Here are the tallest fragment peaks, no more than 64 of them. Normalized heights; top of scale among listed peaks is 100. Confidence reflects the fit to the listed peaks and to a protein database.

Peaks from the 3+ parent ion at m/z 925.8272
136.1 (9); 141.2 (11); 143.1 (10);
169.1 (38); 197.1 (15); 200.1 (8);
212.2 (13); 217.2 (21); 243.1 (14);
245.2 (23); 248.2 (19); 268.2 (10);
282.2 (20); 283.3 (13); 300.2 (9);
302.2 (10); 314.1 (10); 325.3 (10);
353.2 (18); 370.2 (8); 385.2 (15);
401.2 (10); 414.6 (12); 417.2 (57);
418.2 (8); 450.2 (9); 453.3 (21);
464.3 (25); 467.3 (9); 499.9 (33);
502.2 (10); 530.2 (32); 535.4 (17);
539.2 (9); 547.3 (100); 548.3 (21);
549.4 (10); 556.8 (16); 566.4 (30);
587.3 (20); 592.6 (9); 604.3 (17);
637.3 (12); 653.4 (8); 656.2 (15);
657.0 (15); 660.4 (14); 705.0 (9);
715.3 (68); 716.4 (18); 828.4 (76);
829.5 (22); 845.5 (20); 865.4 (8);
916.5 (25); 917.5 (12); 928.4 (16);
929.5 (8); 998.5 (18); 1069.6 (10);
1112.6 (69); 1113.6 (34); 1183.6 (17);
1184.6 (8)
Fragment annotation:
217.2  a2
245.2  b2
248.2  y2
302.2  b3
417.2  b4
418.2  b4 isotope
450.2  y4
499.9  b10^2+
530.2  b5
547.3  y5
548.3  y5 isotope
556.8  y11^2+
587.3  b6
592.6  y12^2+
660.4  y6
705.0  b14^2+
715.3  b7
716.4  b7 isotope
828.4  b8
829.5  b8 isotope
845.5  y8
916.5  y9
917.5  y9 isotope
998.5  b10 or y10-NH3
1069.6  b11
1112.6  y11
1113.6  y11 isotope
1183.6  y12
1184.6  y12 isotope
Rank 1: (+26.02)-FAGDLGQLVAAQNPALAPVAGQIPSDTK
Confidence in the match: 90%
Theoretical neutral mass: 2774.4603 Da
Precursor mass error: -0.2 ppm
Explained intensity: 62%
Bond coverage: 18 of 27
Residues whose order the peaks leave open: F1-A2, V9-A10, Q12-P14, A15-L16, P18-V19, G21-Q22, S25-D26, T27-K28

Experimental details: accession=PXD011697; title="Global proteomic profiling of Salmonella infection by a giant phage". Taxonomy: Salmonella phage SPN3US. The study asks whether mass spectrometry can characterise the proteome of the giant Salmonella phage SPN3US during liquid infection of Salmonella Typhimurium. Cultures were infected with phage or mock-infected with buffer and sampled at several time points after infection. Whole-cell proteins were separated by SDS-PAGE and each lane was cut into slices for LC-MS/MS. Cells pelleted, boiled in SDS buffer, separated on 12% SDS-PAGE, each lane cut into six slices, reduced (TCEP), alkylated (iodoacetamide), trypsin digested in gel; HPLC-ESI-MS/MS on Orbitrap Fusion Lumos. Sample conditions: material: cells; medium: M9CA medium with glucose. Enzymatic digestion was performed using trypsin. Mass spectrometer used: Orbitrap Fusion Lumos. The fragment scans are low resolution (about ±0.5 m/z).